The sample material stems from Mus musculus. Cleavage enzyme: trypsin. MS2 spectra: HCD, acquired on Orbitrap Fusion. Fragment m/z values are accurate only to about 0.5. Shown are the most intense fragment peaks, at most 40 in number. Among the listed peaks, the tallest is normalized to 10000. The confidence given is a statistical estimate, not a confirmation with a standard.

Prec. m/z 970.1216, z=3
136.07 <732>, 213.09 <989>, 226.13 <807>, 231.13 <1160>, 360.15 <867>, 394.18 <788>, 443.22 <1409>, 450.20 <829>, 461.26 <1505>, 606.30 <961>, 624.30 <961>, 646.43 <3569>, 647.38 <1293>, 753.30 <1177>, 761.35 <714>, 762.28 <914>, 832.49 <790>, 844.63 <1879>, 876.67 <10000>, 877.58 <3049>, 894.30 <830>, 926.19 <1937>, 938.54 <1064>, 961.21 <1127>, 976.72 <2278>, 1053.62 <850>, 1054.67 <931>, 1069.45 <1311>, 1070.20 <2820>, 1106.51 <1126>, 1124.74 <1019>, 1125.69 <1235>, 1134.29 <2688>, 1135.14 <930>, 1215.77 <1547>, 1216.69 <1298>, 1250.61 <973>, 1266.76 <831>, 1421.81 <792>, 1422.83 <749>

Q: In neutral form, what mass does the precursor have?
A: (m/z − 1.00728) × 3 = 2907.343 Da.

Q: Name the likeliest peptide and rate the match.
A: ETFTYEWTVPKEM[+15.9949]GPTYADPVCLSK [0.99]

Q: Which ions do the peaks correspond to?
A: 450.20 y4 | 646.43 y6 +PV | 761.35 y7 +D | 832.49 y8 +A | 1250.61 y12 | 876.67 y16^2 | 926.19 y17^2 +V | 976.72 y18^2 +T | 1069.45 y19^2 +W | 1134.29 y20^2 +E | 1215.77 y21^2 +Y | 844.63 y22^3 +T | 231.13 b2 +ET | 213.09 b2-18 | 360.15 b3-18 | 461.26 b4-18 | 624.30 b5-18 | 753.30 b6-18 | 136.07 immonium Y | 647.38 y6 13C

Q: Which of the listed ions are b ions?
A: b2.